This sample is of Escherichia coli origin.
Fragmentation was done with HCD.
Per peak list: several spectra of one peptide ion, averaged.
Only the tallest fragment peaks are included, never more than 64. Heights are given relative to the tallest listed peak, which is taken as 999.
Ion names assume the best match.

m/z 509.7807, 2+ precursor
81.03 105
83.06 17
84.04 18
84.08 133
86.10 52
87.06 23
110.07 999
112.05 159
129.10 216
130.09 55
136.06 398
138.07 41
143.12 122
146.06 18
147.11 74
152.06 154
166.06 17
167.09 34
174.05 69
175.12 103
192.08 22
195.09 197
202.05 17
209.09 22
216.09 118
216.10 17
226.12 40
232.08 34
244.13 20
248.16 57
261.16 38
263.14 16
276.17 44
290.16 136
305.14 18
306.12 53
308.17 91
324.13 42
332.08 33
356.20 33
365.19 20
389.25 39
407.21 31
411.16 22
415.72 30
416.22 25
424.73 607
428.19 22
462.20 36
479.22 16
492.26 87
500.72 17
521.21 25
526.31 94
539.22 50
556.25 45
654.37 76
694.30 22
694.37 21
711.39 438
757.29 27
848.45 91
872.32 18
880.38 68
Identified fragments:
84.04  imm(Q-NH3)
86.10  imm(L/I)
110.07  imm(H)
143.12  a2
167.09  internal HG-CO
175.12  y1
195.09  internal HG
276.17  y2
290.16  b3-H2O
308.17  b3
356.20  y6²⁺
365.19  b4
389.25  y3
415.72  y7-H2O²⁺
416.22  y7-NH3²⁺
424.73  y7²⁺
526.31  y4
654.37  y5
711.39  y6
848.45  y7
Peptide call: GIHGQHITR (very high)
Monoisotopic mass: 1017.5468 Da
Residues whose order the peaks leave open: G1-I2